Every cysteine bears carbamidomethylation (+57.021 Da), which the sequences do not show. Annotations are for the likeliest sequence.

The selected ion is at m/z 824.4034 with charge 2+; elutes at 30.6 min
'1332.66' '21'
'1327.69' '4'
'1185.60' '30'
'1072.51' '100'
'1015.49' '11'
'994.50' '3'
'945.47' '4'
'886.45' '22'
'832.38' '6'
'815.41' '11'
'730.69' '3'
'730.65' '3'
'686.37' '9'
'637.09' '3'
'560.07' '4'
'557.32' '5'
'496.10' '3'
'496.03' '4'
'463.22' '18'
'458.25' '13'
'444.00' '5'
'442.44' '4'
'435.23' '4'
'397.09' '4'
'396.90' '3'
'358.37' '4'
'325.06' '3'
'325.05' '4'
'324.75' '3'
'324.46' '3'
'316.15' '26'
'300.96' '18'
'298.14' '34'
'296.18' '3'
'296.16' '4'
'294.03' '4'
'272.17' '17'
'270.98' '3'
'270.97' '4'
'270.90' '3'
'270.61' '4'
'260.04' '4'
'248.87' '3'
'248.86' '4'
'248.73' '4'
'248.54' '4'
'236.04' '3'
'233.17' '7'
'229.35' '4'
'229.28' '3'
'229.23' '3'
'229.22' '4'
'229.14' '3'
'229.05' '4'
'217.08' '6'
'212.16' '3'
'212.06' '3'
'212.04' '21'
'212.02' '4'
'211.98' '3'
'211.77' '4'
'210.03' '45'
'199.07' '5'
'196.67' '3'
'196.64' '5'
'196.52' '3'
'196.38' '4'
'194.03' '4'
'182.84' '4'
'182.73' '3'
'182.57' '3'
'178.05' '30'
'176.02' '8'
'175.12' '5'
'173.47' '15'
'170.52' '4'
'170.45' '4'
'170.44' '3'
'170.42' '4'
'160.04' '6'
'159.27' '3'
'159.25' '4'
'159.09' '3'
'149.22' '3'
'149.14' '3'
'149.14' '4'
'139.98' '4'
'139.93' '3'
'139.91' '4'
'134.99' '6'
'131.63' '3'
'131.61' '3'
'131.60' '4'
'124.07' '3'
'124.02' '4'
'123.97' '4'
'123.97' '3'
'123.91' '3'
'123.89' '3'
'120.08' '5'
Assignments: 175.12 = y1; 272.17 = y2; 458.25 = y3; 557.32 = y4; 686.37 = y5; 815.41 = y6; 886.45 = y7; 1015.49 = y8; 1072.51 = y9; 1185.60 = y10; 1332.66 = y11; 217.08 = b2; 316.15 = b3; 463.22 = b4; 199.07 = b2-H2O; 298.14 = b3-H2O; 435.23 = a4; 120.08 = Imm-F; 159.09 = Imm-W
Leading candidate: DTVFIGEAEEVWPR, high, 99%
Monoisotopic mass: 1646.7940 Da | Explained intensity: 45% | Source protein: Putative bacteriochlorophyllide d C-12(1)-methyltransferase (KsCSTR_20980, Q1Q2X1)

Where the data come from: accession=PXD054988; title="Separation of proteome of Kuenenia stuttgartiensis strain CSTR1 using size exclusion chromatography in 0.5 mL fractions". Taxon: Candidatus Kuenenia stuttgartensis. Sample details: run type: fraction series; strain: CSTR1; material: cell extract; extract: size exclusion fraction F18 (0.5 mL); fraction: F18. Digestion enzyme: trypsin. Peptides were fragmented with HCD and the spectra were recorded on Orbitrap Fusion.